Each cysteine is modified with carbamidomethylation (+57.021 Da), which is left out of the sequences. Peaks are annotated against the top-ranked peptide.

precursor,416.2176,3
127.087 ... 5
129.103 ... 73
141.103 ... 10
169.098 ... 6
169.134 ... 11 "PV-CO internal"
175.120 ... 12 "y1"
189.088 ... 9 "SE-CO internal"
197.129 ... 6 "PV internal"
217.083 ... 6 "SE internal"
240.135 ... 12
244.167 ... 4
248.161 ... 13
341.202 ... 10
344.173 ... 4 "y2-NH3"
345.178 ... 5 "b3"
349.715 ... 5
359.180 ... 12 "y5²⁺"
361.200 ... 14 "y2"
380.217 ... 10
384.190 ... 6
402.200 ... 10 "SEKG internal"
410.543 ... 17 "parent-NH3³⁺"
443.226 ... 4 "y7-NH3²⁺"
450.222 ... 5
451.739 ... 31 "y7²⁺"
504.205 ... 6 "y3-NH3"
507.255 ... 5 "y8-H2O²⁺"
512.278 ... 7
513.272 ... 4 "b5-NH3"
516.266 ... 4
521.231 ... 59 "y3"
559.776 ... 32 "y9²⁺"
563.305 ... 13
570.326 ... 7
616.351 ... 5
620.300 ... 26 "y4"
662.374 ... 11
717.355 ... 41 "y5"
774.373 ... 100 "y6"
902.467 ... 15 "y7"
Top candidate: KSEKGPVCWR 99%
Molecular formula: C54H87N17O15S | Calculated mass: 1245.6288 Da | Precursor error: +1.7 ppm | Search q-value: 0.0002 | Source protein: Histone-lysine N-methyltransferase EZH2 (EZH2, Q15910) | Protein's organism: Homo sapiens | Neutral mass: 1245.631 Da

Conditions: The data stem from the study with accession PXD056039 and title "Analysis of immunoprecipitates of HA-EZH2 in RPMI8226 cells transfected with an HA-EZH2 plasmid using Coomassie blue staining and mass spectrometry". The sample was taken from Homo sapiens. Sample conditions: strain: RPMI8226; material: myeloma cell line immunoprecipitate; genotype: transfected with HA-EZH2 plasmid; treatment: anti-HA immunoprecipitation (bait HA-EZH2); extract: anti-HA immunoprecipitate, SDS-PAGE gel band, trypsin digest. enzyme=trypsin. Fragmentation: HCD; instrument: LTQ Orbitrap.